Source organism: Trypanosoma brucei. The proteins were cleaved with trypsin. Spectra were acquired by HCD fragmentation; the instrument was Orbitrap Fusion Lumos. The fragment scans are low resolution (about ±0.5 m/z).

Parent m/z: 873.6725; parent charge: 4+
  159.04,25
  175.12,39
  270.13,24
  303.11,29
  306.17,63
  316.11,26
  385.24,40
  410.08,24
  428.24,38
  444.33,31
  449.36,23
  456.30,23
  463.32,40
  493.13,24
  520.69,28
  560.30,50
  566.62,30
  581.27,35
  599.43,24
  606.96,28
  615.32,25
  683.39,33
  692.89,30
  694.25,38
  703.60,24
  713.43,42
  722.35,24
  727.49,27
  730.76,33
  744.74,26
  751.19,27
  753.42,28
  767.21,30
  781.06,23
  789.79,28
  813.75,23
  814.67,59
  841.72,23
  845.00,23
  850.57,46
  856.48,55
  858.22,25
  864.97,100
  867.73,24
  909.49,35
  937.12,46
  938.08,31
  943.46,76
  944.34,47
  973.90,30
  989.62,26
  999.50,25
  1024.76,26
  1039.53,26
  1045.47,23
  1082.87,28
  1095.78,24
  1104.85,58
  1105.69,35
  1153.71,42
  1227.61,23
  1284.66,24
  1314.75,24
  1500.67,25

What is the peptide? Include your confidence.
#1 RLDDVNTEPLMYVETSKDASSTELTDHTAPR (99%)

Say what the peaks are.
| m/z | ion |
|---|---|
| 943.46 | b8 |
| 1104.85 | y20^2+ |
| 944.34 | b8 isotope |
| 850.57 | y23^3+ |
| 1153.71 | b10 |
| 713.43 | b6 |
| 385.24 | b3 |
| 175.12 | y1 |
| 581.27 | y5 |
| 444.33 | y4 |
| 973.90 | y18^2+ |
| 520.69 | b9^2+ or y9^2+ |
| 751.19 | y14^2+ |
| 1039.53 | y9 |
| 1500.67 | y14 |
| 1284.66 | b11 |
| 599.43 | b5 |
| 1095.78 | y20-H2O^2+ |
| 270.13 | b2 |
| 1314.75 | y12 |
| 1227.61 | y11 |

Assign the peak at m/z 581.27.
The ion at m/z 581.27 is y5, corresponding to the last 5 residues (HTAPR), charge 1+.

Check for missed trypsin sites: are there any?
Count: 2. Location: after R1 and K17.